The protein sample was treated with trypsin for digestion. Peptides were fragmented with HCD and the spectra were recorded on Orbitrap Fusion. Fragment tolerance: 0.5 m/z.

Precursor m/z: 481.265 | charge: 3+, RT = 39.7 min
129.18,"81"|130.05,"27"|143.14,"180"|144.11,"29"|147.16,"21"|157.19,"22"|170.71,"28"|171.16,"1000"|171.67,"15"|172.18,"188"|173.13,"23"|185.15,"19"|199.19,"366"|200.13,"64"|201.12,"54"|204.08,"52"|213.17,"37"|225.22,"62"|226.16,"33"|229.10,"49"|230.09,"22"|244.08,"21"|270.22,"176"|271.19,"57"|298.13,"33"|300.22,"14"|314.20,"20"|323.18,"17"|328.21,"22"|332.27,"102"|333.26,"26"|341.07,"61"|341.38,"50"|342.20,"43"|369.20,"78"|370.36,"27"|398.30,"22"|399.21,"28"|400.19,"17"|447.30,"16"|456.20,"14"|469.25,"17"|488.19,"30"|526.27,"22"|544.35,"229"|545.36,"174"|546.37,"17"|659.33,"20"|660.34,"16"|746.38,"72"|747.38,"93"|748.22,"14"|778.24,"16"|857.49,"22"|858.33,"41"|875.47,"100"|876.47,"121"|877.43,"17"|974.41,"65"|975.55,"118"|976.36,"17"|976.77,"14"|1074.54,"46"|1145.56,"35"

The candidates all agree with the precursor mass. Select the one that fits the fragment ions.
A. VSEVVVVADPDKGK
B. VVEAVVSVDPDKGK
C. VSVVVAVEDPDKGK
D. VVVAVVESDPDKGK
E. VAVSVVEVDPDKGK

It's D: VVVAVVESDPDKGK. Matches among the b and y ions: 6 for A, 9 for B, 6 for C, 13 for D and 9 for E.

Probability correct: 99%
Annotated peaks: {"y1-H2O": 129.18, "y1": 147.16, "a2": 171.16, "b2": 199.19, "y2": 204.08, "a3": 270.22, "b3": 298.13, "y3": 332.27, "b4": 369.20, "b4 isotope": 370.36, "y4": 447.30, "y5-H2O": 526.27, "y5": 544.35, "y6": 659.33, "y7": 746.38, "y8": 875.47, "y9": 974.41}